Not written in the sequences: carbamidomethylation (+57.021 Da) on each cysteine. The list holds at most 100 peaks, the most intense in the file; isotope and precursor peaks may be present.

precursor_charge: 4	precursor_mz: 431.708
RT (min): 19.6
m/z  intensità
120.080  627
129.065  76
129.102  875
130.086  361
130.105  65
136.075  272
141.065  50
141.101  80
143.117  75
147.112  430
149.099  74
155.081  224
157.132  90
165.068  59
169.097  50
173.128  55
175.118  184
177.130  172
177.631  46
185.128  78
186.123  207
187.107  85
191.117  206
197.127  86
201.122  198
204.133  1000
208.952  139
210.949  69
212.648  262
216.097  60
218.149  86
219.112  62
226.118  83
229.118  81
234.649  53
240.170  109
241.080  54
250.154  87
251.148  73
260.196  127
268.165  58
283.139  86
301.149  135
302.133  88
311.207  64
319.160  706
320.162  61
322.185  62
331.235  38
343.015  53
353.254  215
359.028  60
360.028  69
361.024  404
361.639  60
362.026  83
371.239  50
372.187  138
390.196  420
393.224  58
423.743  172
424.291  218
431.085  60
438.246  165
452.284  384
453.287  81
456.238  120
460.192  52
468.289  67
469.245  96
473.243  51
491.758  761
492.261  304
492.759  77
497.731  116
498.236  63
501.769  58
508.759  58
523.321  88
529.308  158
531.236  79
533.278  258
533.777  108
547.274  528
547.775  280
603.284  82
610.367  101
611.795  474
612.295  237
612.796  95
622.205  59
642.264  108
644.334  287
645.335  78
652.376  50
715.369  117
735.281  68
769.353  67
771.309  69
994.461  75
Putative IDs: {"M[+15.9949]QEEHDISQAAHLAK": "90%"}
Chemical formula: C71H114N22O26S | Calculated mass: 1722.7995 Da | Neutral mass: 1722.803 Da | Order taken from the database: M1-Q9
Fragment assignments: y1-H2O (129.102) | y1-NH3 (130.086) | y1-H2O 13C (130.105) | y1 (147.112) | y2-NH3 (201.122) | y2 (218.149) | y4++ (234.649) | y3 (331.235) | y4 (468.289) | y6 (610.367)

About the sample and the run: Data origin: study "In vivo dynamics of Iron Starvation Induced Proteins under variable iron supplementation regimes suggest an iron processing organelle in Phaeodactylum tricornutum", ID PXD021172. The sample analysed here came from Phaeodactylum tricornutum. The study follows the in vivo localisation of fluorescently tagged iron starvation induced proteins in the diatom Phaeodactylum tricornutum under different iron sources and iron status. A global proteomic analysis compared iron-deficient cells with iron-deficient cells exposed to the siderophore-analogue gallium-desferrichrome (Ga(III)-DFCH) to identify cellular responses to siderophores. The sample: material: cells. Protease: trypsin. Acquired on Q Exactive Plus.